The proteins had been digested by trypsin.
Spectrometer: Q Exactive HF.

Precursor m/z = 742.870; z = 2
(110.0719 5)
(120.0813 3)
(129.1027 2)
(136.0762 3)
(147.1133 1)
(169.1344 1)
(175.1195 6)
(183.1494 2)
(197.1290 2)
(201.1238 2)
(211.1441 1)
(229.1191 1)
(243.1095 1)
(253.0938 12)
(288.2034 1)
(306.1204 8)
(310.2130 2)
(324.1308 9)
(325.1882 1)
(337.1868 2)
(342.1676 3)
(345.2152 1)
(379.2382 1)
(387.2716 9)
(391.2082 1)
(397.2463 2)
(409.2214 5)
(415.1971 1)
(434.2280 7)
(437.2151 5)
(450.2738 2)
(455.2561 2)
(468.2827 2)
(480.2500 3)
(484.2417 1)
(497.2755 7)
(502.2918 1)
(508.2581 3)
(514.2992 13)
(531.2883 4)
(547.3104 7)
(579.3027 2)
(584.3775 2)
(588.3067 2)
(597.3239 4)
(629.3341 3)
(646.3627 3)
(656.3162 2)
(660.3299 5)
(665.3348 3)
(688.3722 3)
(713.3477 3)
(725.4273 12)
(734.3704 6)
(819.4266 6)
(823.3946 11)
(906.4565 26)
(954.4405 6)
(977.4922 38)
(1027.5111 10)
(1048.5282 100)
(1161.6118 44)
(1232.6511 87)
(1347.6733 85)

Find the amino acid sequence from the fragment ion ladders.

With a charge of 2+, the precursor at m/z 742.870 amounts to 1483.725 Da as a neutral molecule.

y ladder as read from the C-terminus, with water plus a proton (19.018) as the base:
y1 175.1195: +156.1017 = R
y3 387.2716: +212.1521 = a gap (could be L/I + V, in either order)
y4 502.2918: +115.0202 = D
y5 688.3722: +186.0804 = W
y6 819.4266: +131.0544 = M
y7 906.4565: +87.0299 = S
y8 977.4922: +71.0357 = A
y9 1048.5282: +71.0360 = A
y10 1161.6118: +113.0836 = L/I
y11 1232.6511: +71.0393 = A
y12 1347.6733: +115.0222 = D
From the end of the y ladder to the whole peptide (MH+): 137.06 = H

b series from the N-terminal end, starting value H+ (1.007):
b2 253.0938: +252.0865 = a gap (could be D + H, in either order)
b3 324.1308: +71.0370 = A
b4 437.2151: +113.0843 = L/I
b5 508.2581: +71.0430 = A

Sequence with mass gaps: HDALAASMWD<212.1521>R. Leu and Ile weigh the same, so both are written L.

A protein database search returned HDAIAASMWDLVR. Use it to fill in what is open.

212.1521: LV, 212.152 by calculation
The whole peptide comes to 1483.724 Da, against 1483.725 measured.

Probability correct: 0.99
Annotation:
* 110.0719 = immonium H
* 175.1195 = y1
* 201.1238 = internal-DL-CO
* 229.1191 = internal-DL
* 253.0938 = b2
* 306.1204 = b3-H2O
* 324.1308 = b3
* 387.2716 = y3
* 409.2214 = a4
* 415.1971 = internal-WDL
* 437.2151 = b4
* 480.2500 = y8-H2O++
* 502.2918 = y4
* 508.2581 = b5
* 665.3348 = y12-H2O++
* 688.3722 = y5
* 819.4266 = y6
* 906.4565 = y7
* 977.4922 = y8
* 1048.5282 = y9
* 1161.6118 = y10
* 1232.6511 = y11
* 1347.6733 = y12